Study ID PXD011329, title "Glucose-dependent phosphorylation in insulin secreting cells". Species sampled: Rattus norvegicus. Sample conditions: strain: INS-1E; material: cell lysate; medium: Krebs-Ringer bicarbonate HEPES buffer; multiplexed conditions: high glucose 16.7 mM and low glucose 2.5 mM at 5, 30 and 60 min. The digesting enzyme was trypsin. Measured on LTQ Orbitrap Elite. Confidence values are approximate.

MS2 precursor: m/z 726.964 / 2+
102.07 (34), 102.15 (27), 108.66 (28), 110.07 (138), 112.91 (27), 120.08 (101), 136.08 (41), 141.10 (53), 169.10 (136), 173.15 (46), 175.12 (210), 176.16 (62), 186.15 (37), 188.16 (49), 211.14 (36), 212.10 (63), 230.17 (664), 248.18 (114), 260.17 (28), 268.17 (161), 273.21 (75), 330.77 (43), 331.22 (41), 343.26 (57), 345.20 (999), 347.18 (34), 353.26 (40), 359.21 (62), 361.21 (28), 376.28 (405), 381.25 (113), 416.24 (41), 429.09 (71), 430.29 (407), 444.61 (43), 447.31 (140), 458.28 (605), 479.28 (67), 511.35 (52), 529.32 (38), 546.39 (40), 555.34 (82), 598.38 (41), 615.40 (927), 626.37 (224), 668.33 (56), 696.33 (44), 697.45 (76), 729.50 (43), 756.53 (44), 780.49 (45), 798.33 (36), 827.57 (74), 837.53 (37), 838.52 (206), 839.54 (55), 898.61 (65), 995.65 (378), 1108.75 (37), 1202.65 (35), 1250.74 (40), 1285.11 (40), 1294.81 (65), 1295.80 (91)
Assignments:
m/z 376.28: y1
m/z 447.31: y2
m/z 615.40: y4
m/z 995.65: y8
m/z 345.20: b1
m/z 458.28: b2
m/z 555.34: b3
m/z 626.37: b4
m/z 838.52: b6
m/z 598.38: y4-NH3
m/z 430.29: a2
m/z 141.10: PA-CO internal
m/z 169.10: PA internal
m/z 211.14: IP internal
m/z 268.17: PAV internal
m/z 381.25: IPAV internal
m/z 230.17: tag ion
Suggested sequence: [TMT6plex]-DIPAVLPAAK[TMT6plex] (99%)
Molecular formula: C62[13C]8H119N13[15N]2O17 | Monoisotopic mass: 1451.9117 Da | Share of listed intensity explained: 68% | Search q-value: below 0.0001 | Protein: Protein YIPF3 (Yipf3, Q6TUD4) | Protein's organism: Rattus norvegicus | Precursor neutral mass: 1451.913 Da | Stretches of unproven order: V5-L6, P7-A8